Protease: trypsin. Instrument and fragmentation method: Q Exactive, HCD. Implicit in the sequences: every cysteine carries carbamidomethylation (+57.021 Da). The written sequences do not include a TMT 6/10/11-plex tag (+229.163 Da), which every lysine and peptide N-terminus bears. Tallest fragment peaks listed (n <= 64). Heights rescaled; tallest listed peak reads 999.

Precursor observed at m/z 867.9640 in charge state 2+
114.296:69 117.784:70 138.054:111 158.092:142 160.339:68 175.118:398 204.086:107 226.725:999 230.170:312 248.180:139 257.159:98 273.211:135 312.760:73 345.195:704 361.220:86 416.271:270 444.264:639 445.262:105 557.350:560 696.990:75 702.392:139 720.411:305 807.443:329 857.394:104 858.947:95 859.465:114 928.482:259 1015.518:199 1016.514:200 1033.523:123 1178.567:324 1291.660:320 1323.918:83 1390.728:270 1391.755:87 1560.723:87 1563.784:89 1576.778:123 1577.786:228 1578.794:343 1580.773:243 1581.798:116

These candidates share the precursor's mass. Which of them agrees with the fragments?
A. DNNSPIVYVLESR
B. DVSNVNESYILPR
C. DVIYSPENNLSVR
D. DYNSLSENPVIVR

Answer C: DVIYSPENNLSVR. Count of matched b and y ions: 3 for A, 5 for B, 14 for C and 3 for D.

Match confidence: 99%
Annotation: 345.20 is b1, 444.26 is b2, 557.35 is b3, 175.12 is y1, 807.44 is b5, 1178.57 is y10, 1291.66 is y11, 230.17 is tag ion, 720.41 is b4, 1390.73 is y12, 416.27 is a2, 928.48 is y8, 1016.51 is y9 isotope, 1015.52 is y9, 158.09 is y1-NH3, 702.39 is y6, 1033.52 is b7, 445.26 is b2 isotope, 257.16 is y2-NH3, 858.95 is parent-H2O++, 361.22 is y3